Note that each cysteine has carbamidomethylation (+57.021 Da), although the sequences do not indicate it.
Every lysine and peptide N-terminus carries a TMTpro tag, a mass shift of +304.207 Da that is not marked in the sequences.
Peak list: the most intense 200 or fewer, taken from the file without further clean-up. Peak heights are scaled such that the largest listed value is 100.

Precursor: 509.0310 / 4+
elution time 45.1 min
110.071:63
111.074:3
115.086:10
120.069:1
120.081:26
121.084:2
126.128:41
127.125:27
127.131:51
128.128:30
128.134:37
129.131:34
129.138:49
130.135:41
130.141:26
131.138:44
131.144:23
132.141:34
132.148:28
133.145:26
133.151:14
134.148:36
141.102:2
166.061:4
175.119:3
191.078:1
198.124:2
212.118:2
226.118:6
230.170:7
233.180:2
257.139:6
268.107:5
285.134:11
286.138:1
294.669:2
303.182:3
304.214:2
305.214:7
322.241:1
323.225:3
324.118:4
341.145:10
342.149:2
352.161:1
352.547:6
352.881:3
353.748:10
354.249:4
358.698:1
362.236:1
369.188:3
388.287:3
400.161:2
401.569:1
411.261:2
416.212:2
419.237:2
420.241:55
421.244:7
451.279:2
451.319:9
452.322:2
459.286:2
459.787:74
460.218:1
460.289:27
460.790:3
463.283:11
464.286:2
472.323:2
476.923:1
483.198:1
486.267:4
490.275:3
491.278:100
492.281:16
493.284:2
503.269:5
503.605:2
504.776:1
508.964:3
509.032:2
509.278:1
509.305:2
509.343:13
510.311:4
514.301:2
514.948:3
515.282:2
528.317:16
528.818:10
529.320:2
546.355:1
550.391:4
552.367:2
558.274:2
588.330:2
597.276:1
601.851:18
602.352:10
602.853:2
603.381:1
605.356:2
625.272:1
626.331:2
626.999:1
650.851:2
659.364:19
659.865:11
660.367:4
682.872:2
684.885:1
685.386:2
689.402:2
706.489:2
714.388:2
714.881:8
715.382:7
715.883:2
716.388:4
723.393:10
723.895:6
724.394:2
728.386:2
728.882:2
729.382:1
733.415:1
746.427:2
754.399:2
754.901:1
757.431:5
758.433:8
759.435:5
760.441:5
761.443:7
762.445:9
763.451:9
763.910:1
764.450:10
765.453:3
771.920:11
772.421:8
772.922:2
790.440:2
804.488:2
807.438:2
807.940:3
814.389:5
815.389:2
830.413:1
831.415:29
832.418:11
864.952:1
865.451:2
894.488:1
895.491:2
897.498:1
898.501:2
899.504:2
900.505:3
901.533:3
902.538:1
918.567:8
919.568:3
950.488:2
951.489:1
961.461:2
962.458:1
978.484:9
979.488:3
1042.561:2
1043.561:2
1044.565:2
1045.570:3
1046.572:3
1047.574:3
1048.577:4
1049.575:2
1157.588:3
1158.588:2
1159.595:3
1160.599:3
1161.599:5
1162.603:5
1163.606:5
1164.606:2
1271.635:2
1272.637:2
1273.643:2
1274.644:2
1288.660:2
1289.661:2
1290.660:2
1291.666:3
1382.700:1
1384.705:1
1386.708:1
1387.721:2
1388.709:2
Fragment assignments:
491.278: b2
459.787: y5++
110.071: Imm-H
420.241: b1
127.131: tag reporter
129.138: tag reporter
131.138: tag reporter
130.135: tag reporter
126.128: tag reporter
128.134: tag reporter
134.148: tag reporter
132.141: tag reporter
129.131: tag reporter
128.128: tag reporter
831.415: b5
132.148: tag reporter
460.289: y5++ isotope
127.125: tag reporter
130.141: tag reporter
120.081: Imm-F
133.145: tag reporter
131.144: tag reporter
659.364: y8++
601.851: y7++
528.317: y6++
492.281: b2 isotope
133.151: tag reporter
463.283: a2
659.865: y8++ isotope
285.134: internal-FH
771.920: y10++
832.418: b5 isotope
602.352: y7++ isotope
723.393: y9++
341.145: internal-PQD
528.818: y6++ isotope
353.748: y3++
451.319: y1
978.484: b6
714.881: y9-NH3++
772.421: y10++ isotope
918.567: y5
305.214: intact tag
715.382: y9-NH3++ isotope
421.244: b1 isotope
226.118: internal-PQ
723.895: y9++ isotope
257.139: internal-FH-CO
352.547: y6+++
814.389: b5-NH3
354.249: y3++ isotope
660.367: y8++ 2nd isotope
550.391: y2
807.940: y11++ isotope
460.790: y5++ 2nd isotope
979.488: b6 isotope
919.568: y5 isotope
514.948: y10+++
111.074: Imm-H isotope
352.881: y6+++ isotope
901.533: y5-NH3
369.188: internal-PDR
772.922: y10++ 2nd isotope
706.489: y3
715.883: y9-NH3++ 2nd isotope
961.461: b6-NH3
602.853: y7++ 2nd isotope
724.394: y9++ 2nd isotope
451.279: y5-NH3++
950.488: a6
342.149: internal-PQD isotope
452.322: y1 isotope
807.438: y11++
650.851: y8-NH3++
515.282: y10+++ isotope
493.284: b2 2nd isotope
121.084: Imm-F isotope
558.274: b7++
804.488: y4-NH3
588.330: b3
400.161: internal-DFH
714.388: y9-H2O++
509.032: precursor++++
411.261: y4++
198.124: internal-PQ-CO
464.286: a2 isotope
529.320: y6++ 2nd isotope
815.389: b5-NH3 isotope
401.569: y7+++
951.489: a6 isotope
286.138: internal-FH isotope
902.538: y5-NH3 isotope
962.458: b6-NH3 isotope
504.776: precursor-NH3++++
625.272: internal-PQDFH
509.278: precursor++++ isotope
Candidate: DAPQDFHPDRVK, very high
Mods: only the fixed ones
Monoisotopic mass: 2032.0987 Da
Precursor mass error: -1.9 ppm
Explained intensity: 82%
Bond coverage: 11 of 11
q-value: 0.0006
Source protein: Filamin-A (FLNA, P21333)
Residues: 665-676
Taxon: Homo sapiens
Neutral mass: 2032.095 Da

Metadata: The sample was taken from Homo sapiens. Digestion of the proteins employed trypsin. Precursors were fragmented using HCD; instrument: Orbitrap Exploris 480.